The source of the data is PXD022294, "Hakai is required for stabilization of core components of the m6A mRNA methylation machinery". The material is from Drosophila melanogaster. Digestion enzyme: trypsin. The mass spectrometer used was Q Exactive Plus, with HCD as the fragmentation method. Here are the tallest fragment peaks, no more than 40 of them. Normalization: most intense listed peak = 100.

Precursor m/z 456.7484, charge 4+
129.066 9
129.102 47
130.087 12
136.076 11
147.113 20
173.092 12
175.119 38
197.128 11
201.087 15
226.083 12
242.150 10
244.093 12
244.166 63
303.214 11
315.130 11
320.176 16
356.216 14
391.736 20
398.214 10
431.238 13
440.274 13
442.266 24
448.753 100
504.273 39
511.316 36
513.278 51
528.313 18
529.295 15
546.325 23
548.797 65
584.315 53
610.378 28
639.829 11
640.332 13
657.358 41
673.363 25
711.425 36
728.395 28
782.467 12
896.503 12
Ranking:
#1 KLEASQAAENATVAHKR (0.99)
Backbone bonds with an ion: 12 of 16 | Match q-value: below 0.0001 | Protein match: Nucleolar complex protein 1 (Noc1, Q9VTE6) | Taxon: Drosophila melanogaster | Precursor neutral mass: 1822.964 Da
Fragment matches: 173.092: int AT; 175.119: y(1); 201.087: int EA; 226.083: int EN-H2O; 244.093: int EN; 303.214: y(2); 315.130: int AEN; 320.176: b(6)-H2O++; 356.216: y(6)++; 391.736: y(7)++; 440.274: y(3); 442.266: b(4); 448.753: y(8)++; 504.273: y(9)-H2O++; 513.278: y(9)++; 529.295: b(5); 548.797: y(10)++; 584.315: y(11)++; 610.378: y(5); 639.829: y(12)-NH3++; 640.332: b(6)-NH3; 657.358: b(6); 711.425: y(6); 728.395: b(7); 782.467: y(7); 896.503: y(8)